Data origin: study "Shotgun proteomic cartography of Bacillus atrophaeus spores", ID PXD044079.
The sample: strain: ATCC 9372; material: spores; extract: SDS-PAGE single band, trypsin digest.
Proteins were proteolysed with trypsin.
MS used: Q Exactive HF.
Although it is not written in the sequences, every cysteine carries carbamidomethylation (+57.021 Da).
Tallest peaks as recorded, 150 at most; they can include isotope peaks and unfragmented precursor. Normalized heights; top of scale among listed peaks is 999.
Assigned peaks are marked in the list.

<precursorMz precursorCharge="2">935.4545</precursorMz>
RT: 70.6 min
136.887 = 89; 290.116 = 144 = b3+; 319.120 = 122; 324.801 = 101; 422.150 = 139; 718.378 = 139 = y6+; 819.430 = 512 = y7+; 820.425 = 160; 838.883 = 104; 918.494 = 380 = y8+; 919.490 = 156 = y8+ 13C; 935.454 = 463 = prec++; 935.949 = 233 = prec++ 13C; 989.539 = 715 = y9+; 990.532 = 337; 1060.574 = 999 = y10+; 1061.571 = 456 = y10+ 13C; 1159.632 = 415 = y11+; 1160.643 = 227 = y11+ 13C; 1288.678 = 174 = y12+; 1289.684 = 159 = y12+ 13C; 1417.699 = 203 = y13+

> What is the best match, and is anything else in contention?
1. GMTYEEVAAVTTENAKR (99%)